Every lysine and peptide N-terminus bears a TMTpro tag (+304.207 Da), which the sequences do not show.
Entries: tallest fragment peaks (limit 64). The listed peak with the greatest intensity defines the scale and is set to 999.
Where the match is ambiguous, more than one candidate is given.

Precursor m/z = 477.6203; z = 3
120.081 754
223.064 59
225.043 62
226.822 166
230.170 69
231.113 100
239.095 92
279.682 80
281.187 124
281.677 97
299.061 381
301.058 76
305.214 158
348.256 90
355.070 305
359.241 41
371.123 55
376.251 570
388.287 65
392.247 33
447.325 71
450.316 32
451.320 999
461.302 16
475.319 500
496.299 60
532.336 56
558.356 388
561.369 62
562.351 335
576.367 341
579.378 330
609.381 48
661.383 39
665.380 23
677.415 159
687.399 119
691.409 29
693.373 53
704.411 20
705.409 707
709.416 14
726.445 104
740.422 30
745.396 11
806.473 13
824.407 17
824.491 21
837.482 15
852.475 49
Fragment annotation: immonium F 120.081, y2-NH3++ 281.677, intact tag 305.214, a1 348.256, b1 376.251, a2 447.325, y1 451.320, b2 475.319, b3-H2O 558.356, y2-H2O 561.369, y2-NH3 562.351, b3 576.367, y2 579.378, a4 677.415, b4-H2O 687.399, b4 705.409, y3-NH3 709.416, y3 726.445, y4-H2O 837.482, b5 852.475
First choice: AVTEFQK
Confidence: 99%
Modified residues: only the fixed ones; Monoisotopic mass: 1429.8426 Da; Precursor error: -2.5 ppm; Bond coverage: 6 of 6; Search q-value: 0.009; From protein: CDP-diacylglycerol--glycerol-3-phosphate 3-phosphatidyltransferase (pgsA, Q6MLT8); Protein positions: 2-8; Observed mass: 1429.839 Da

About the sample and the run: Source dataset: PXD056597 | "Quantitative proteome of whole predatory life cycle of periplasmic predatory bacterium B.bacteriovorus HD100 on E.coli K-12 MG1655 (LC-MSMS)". Source species: Bdellovibrio bacteriovorus HD100. Sample conditions: strain: HD100 and K-12 MG1655; material: cell pellet; genotype: wild type; medium: Ca/HEPES buffer. Digestion protease: trypsin. MS instrument: Orbitrap Fusion Lumos.